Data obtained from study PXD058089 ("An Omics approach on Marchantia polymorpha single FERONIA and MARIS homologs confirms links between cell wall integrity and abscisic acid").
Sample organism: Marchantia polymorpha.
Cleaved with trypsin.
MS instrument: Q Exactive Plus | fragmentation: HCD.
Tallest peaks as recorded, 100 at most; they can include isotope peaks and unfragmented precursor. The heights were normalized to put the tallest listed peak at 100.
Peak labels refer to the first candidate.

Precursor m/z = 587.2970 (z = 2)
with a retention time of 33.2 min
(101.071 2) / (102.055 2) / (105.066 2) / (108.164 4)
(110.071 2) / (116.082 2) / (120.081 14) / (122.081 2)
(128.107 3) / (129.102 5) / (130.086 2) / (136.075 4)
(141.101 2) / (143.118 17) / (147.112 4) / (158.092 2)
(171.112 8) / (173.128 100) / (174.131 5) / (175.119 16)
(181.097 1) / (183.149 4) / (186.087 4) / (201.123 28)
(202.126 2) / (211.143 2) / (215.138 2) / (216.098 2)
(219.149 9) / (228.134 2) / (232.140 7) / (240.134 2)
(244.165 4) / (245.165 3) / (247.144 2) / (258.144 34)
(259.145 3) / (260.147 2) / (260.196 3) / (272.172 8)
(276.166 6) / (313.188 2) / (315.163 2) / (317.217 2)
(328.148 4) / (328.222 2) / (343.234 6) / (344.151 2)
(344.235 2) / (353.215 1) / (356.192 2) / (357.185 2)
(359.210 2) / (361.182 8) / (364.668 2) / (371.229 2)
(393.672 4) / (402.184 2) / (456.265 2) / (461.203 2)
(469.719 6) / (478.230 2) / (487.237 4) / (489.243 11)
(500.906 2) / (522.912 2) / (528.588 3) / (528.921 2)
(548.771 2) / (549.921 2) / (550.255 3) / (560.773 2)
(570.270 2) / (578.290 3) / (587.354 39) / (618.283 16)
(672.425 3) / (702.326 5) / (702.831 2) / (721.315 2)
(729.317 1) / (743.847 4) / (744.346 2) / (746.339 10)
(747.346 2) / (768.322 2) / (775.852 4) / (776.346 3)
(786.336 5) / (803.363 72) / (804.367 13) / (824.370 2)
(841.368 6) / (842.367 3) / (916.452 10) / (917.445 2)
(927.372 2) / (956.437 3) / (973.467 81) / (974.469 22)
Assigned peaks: y1+ +R (175.119); y3+ +GE (361.182); y4+ +Q (489.243); y5+ +E (618.283); y6+ +Q (746.339); y7+ +G (803.363); y7++ (402.184); y8+ +L (916.452); y9+ +G (973.467); y9++ (487.237); b2+ +SI (201.123); b3+ +G (258.144); b4+ +L (371.229); y1-NH3+ (158.092); y6-NH3+ (729.317); y6-H2O++ (364.668); y7-NH3+ (786.336); y7-NH3++ (393.672); y9-NH3+ (956.437); y9-H2O++ (478.230); b3-H2O+ (240.134); b4-H2O+ (353.215); a2+ (173.128); a4+ (343.234); p-H2O++ (578.290); internal-IG-CO (143.118); internal-IG (171.112); internal-GQ (186.087); internal-GLG (228.134); internal-GLGQ (356.192); Imm-Q (101.071); Imm-E (102.055); a2+ isotope (174.131); b2+ isotope (202.126); b3+ isotope (259.145); a4+ isotope (344.235); y6+ isotope (747.346); y7+ isotope (804.367); y9+ isotope (974.469)
Possible identities:
1) SIGLGQEQGER [almost certain, 99%]
PTMs: none; Molecular formula: C47H80N16O19; Share of listed intensity explained: 70%; Cleavages seen: 8 of 10; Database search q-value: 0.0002; Protein: Uncharacterized protein (AXG93_2015s1320, A0A176W429); Residues: 144-154; Precursor neutral mass: 1172.579 Da; Residues whose order the peaks leave open: S1-I2, G9-E10